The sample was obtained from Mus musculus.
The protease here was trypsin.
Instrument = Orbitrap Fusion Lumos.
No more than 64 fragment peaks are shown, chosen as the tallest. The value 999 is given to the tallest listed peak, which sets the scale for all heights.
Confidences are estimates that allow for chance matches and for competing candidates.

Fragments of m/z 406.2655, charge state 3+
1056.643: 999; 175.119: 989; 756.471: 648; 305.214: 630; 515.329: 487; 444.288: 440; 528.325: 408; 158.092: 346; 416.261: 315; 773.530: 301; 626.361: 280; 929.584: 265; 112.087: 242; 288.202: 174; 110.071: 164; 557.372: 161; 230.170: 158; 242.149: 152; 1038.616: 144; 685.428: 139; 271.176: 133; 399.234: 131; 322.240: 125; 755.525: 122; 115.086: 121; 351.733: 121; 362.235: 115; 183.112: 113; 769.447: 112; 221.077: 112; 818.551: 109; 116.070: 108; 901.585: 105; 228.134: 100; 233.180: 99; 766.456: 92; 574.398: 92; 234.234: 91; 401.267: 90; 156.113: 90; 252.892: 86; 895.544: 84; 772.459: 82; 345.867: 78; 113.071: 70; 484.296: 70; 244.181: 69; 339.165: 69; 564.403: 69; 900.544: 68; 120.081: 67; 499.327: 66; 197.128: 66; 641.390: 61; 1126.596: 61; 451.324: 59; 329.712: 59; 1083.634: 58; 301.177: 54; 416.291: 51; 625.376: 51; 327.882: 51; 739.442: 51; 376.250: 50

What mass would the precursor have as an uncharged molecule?
1215.775 Da, the result of (m/z minus 1.00728) times 3.

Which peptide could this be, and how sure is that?
1. [+304.2071]-RLQVQLR, 99%

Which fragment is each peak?
175.119 -> y1 | 756.471 -> y6 | 305.214 -> whole tag | 515.329 -> y4 | 158.092 -> y1-NH3 | 416.261 -> y3 | 626.361 -> y5-NH3 | 929.584 -> b5 | 112.087 -> immonium R-NH3 | 288.202 -> y2 | 557.372 -> b2-NH3 | 685.428 -> b3-NH3 | 271.176 -> y2-NH3 | 399.234 -> y3-NH3 | 351.733 -> b3++ | 901.585 -> a5 | 574.398 -> b2 | 401.267 -> b4++ | 739.442 -> y6-NH3